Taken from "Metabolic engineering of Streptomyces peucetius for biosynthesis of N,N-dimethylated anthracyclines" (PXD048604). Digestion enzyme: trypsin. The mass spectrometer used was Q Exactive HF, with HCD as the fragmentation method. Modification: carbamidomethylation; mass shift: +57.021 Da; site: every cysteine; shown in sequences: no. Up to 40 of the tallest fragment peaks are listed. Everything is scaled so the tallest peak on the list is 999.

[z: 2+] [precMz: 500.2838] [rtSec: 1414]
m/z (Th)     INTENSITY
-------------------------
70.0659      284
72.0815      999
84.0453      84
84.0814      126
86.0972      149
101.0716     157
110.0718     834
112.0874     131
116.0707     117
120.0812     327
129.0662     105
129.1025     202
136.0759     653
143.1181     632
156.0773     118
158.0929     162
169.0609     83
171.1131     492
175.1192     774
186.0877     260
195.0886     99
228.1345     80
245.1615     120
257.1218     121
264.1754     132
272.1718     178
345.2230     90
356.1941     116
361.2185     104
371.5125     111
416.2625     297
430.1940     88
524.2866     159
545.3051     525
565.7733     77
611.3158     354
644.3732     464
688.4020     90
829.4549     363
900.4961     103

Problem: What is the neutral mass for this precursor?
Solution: First m/z − 1.00728, then × 2: 998.553 Da.

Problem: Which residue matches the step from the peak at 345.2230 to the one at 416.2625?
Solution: The gap amounts to 71.0395; the matching residue is alanine (A) at residue mass 71.0371.

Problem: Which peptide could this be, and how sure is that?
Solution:
#1 VAGQVEAAVR (0.99)

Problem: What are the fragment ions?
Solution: 72.08: imm(V); 84.05: imm(E-H2O); 101.07: imm(Q); 112.09: imm(R-NH3); 129.07: AG internal; 143.12: a2+; 158.09: y1-NH3+; 171.11: b2+; 175.12: y1+; 186.09: GQ internal; 228.13: b3+; 345.22: y3+; 356.19: b4+; 416.26: y4+; 545.31: y5+; 644.37: y6+; 829.45: y8+; 900.50: y9+

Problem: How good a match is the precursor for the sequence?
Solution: The expected m/z is 500.2827, making the error +2.2 ppm.